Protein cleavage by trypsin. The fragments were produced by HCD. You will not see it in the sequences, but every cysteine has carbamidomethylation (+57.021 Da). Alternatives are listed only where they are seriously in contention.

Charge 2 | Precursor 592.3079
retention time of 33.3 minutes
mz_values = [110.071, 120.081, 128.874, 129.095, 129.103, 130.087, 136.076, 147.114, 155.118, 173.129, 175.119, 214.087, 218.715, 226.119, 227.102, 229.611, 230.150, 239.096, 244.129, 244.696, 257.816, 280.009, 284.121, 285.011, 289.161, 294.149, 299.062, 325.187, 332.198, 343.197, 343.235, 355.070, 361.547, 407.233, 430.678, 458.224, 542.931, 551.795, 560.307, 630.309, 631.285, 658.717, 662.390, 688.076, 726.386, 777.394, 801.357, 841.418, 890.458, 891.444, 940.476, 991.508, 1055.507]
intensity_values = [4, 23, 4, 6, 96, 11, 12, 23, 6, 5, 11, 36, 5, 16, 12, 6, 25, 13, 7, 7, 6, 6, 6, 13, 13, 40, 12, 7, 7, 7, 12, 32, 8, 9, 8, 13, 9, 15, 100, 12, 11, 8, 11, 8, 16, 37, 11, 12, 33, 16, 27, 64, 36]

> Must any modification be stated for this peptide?
Yes, modified as follows: oxidation on M9.

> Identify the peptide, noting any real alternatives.
KDVDTAFLM[+15.9949]K 0.99

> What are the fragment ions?
- 120.081: immonium F
- 129.103: y1-H2O
- 130.087: y1-NH3
- 147.114: y1
- 226.119: b2-H2O
- 227.102: b2-NH3
- 230.150: y2-CH4SO
- 244.129: b2
- 294.149: y2
- 325.187: b3-H2O
- 332.198: internal-AFL
- 343.197: b3
- 343.235: y3-CH4SO
- 407.233: y3
- 458.224: b4
- 560.307: parent-CH4SO++
- 630.309: b6
- 662.390: y6-CH4SO
- 726.386: y6
- 841.418: y7
- 890.458: b8
- 940.476: y8
- 991.508: y9-CH4SO
- 1055.507: y9

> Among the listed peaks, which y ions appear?
y1, y2, y3, y6, y7, y8 and y9.

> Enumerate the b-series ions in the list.
b2, b3, b4, b6 and b8.

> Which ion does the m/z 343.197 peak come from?
Peak at m/z 343.197, assigned b3: the first 3 residues (KDV), charge 1+.